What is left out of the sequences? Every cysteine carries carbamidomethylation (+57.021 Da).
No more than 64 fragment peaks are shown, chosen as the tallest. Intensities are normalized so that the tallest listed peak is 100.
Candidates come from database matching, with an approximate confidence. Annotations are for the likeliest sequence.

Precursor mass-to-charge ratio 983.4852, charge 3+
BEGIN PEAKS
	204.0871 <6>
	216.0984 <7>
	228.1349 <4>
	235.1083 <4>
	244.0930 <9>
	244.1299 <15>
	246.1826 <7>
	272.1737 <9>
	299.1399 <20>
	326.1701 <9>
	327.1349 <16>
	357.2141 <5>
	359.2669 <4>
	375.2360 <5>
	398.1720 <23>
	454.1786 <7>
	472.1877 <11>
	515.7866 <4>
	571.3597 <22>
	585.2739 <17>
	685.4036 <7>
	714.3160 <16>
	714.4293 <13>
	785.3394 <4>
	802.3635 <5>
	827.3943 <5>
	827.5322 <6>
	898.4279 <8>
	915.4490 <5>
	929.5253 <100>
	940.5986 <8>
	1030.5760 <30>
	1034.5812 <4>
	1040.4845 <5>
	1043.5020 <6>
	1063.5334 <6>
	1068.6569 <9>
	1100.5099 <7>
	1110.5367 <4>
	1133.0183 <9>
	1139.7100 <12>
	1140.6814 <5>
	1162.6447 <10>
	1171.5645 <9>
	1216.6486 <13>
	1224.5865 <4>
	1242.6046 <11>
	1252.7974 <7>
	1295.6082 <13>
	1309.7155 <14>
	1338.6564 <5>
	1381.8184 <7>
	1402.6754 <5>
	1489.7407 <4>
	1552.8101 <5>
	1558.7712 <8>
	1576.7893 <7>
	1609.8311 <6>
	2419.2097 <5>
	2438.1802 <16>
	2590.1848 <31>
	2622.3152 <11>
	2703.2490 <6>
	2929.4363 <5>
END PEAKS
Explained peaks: none
Best match: unidentified

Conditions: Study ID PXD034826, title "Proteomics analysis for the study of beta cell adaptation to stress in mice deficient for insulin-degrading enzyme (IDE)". The sample derives from Mus musculus. Islets (~100 per mouse) lysed in RIPA, ethanol-precipitated, reduced/alkylated (TCEP/CAA), trypsin digested; nanoLC on 50 cm C18 column, 180 min gradient, Q Exactive Plus, top-10 data-dependent HCD, triplicate injections. Experimental condition: strain: NOD; material: pancreatic islets. Protease: trypsin. Multiply charged fragments may be listed at their singly charged m/z, since the data were charge-deconvoluted.